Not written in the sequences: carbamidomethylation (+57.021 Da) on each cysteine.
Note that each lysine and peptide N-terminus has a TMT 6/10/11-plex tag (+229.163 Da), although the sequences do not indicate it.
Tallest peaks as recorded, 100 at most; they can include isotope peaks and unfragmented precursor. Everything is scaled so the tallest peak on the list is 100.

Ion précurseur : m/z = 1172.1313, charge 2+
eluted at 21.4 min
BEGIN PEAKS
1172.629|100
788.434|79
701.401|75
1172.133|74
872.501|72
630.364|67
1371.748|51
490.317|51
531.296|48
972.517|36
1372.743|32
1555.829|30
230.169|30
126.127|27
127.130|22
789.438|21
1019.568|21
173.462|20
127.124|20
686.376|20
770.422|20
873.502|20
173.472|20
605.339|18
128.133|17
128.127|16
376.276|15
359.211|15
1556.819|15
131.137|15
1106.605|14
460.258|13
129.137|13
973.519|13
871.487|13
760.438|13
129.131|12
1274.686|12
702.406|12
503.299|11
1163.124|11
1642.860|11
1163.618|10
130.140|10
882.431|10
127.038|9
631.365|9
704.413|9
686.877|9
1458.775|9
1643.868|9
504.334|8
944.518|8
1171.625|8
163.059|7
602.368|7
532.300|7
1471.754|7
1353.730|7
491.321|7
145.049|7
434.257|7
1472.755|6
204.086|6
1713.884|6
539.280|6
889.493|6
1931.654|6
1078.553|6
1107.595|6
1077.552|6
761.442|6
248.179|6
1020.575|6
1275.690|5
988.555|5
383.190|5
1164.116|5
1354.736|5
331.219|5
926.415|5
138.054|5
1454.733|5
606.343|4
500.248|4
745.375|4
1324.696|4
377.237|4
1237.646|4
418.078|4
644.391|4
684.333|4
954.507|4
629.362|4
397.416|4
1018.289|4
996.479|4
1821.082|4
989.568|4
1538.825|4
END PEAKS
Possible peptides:
* ETAVASPSPPASFPAVDNK: 0.99
Formula: C99[13C]8H169N23[15N]2O33
Monoisotopic mass: 2342.2524 Da
Error: -1.8 ppm
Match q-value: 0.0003
Species: Chaetomium thermophilum
Measured neutral mass: 2342.248 Da
Labelled peaks:
1172.629 prec^2 isotope
788.434 b6
701.401 b5
1172.133 prec^2
872.501 y6
630.364 b4
1371.748 y11
490.317 y2
531.296 b3
972.517 b8
1372.743 y11 isotope
1555.829 y13
230.169 cleaved tag
126.127 reporter
127.130 reporter
789.438 b6 isotope
1019.568 y7
127.124 reporter
686.376 y11^2
770.422 b6-H2O
873.502 y6 isotope
605.339 y3
128.133 reporter
128.127 reporter
376.276 y1
359.211 b1
1556.819 y13 isotope
131.137 reporter
1106.605 y8
460.258 b2
129.137 reporter
973.519 b8 isotope
760.438 a6
129.131 reporter
1274.686 y10
702.406 b5 isotope
503.299 a3
1163.124 prec-H2O^2
1642.860 y14
1163.618 prec-H2O^2 isotope
130.140 reporter
631.365 b4 isotope
704.413 y4
686.877 y11^2 isotope
1458.775 y12
1643.868 y14 isotope
944.518 a8
602.368 a4
532.300 b3 isotope
1471.754 b13
1353.730 y11-H2O
491.321 y2 isotope
1472.755 b13 isotope
1713.884 y15
761.442 a6 isotope
1020.575 y7 isotope
1275.690 y10 isotope
383.190 int(PAVD)
1164.116 prec-H2O^2 2nd isotope
1354.736 y11-H2O isotope
331.219 a1
606.343 y3 isotope
500.248 int(PPASF)
1324.696 b12
1237.646 b11
954.507 b8-H2O

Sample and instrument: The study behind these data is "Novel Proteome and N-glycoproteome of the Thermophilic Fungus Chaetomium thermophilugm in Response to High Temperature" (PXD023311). Source organism: Thermochaetoides thermophila. Conditions of this sample: strain: CGMCC 3.17990; material: mycelium; medium: CCM medium; time: 3 days growth; temperature: 30, 50 and 55 °C mixed in one TMT set; fraction: 17. The peptides come from proteins digested with trypsin. The mass spectrometer used was Q Exactive Plus, with HCD as the fragmentation method.